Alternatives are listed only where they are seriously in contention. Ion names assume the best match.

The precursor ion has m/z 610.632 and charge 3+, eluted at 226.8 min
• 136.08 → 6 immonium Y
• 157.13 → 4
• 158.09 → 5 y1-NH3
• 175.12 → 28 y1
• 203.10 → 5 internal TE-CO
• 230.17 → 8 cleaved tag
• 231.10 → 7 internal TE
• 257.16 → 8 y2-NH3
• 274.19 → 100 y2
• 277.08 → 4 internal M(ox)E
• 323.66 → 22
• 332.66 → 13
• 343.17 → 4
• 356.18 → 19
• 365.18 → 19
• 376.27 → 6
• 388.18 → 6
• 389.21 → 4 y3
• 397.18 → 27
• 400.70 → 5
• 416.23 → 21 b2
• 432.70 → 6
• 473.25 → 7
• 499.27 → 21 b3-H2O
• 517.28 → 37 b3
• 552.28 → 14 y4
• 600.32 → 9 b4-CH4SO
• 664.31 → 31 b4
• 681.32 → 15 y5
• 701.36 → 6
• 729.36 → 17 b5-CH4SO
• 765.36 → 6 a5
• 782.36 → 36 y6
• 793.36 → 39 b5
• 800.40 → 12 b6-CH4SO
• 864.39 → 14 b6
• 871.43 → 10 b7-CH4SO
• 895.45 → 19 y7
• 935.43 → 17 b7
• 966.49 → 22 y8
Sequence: (tmt)-ADTM(ox)EAALTEYDVR
Match probability: 0.99
Could also be: none
Modified residues: a TMT 6/10/11-plex tag on the N-terminus and oxidation on M4
Molecular formula: C74[13C]4H125N18[15N]O29S
Monoisotopic mass: 1828.8716 Da
Intensity explained: 78%
Bonds covered: 12 of 13
Protein match: Glycine--tRNA ligase (CHLRE_05g233800v5, A0A2K3DRT1)
Taxon: Chlamydomonas reinhardtii
Neutral mass: 1828.874 Da
Order not fixed by the main ion series: A1-D2

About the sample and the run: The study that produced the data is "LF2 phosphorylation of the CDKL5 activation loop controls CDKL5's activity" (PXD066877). Organism(s): Chlamydomonas reinhardtii. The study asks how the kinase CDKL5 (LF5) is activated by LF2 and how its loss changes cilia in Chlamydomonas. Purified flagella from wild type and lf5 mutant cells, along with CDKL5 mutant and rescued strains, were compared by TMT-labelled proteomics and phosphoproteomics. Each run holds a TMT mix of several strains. Sample details: method: TMT 6-plex, Q Exactive Plus. Enzymatic digestion was performed using trypsin. Which fragmentation method? HCD.